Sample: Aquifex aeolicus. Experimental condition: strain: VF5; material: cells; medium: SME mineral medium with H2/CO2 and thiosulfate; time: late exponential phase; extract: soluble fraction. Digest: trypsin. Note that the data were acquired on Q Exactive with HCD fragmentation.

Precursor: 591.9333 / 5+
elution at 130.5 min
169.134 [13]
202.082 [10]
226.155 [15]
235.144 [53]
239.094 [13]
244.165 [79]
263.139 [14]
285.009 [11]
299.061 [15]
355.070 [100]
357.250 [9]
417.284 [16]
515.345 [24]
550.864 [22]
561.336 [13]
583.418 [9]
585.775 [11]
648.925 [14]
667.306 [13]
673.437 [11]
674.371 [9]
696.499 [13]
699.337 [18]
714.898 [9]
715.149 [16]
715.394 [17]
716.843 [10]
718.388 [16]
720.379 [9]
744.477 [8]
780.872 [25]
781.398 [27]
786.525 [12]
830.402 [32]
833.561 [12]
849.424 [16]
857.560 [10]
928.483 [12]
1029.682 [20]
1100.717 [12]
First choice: VYEDDKVLAFHDINPVAPVHILIIPK
Confidence: very likely, 90%
Alternatives: none in contention
Modifications: none | Formula: C140H219N33O37 | Calculated monoisotopic mass: 2954.6270 Da | Bond coverage: 10 of 25 | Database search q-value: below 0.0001 | Residues the ladder does not order: V1-Y2, E3-D12, I13-N14, P15-V16, P18-V19, P25-K26
What each peak is:
  244.165 y2
  235.144 a2
  830.402 b14^2
  515.345 y9^2
  550.864 y10^2
  1029.682 y9
  417.284 y7^2
  226.155 y2-H2O
  263.139 b2
  648.925 y12^2
  696.499 y6
  1100.717 y10
  833.561 y7
  673.437 PVHILI internal
  716.843 b12^2
  357.250 y3
  583.418 y5